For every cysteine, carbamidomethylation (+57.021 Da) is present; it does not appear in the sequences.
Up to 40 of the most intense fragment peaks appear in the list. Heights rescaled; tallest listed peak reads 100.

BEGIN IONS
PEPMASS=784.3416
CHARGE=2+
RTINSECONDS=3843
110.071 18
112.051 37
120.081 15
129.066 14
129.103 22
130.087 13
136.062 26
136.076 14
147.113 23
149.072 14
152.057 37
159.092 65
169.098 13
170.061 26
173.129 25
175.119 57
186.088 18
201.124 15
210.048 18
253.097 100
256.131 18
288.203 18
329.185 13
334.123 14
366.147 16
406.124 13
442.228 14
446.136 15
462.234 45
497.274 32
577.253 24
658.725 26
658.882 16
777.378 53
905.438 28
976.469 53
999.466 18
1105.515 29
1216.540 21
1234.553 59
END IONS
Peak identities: [(175.119, "y1"), (462.234, "y4"), (577.253, "y5"), (777.378, "y7"), (905.438, "y8"), (976.469, "y9"), (1105.515, "y10"), (1234.553, "y11"), (334.123, "b2"), (1216.540, "y11-H2O"), (173.129, "internal SL-CO"), (201.124, "internal SL"), (329.185, "internal QSL"), (159.092, "imm(W)")]
Best match: WM(+15.99)EEAQSLDTADR (99%)
Chemical formula: C64H98N18O26S
Calculated monoisotopic mass: 1566.6620 Da
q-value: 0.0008
Protein's organism: Caenorhabditis elegans
Neutral mass: 1566.669 Da
Residues whose order the peaks leave open: W1-M2, S7-L8, T10-D12

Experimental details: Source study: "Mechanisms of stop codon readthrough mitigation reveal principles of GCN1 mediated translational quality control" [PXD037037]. Organisms in this study: Caenorhabditis elegans and Homo sapiens. The proteins had been digested by trypsin. Fragmentation was carried out by HCD, with Q Exactive HF as the instrument.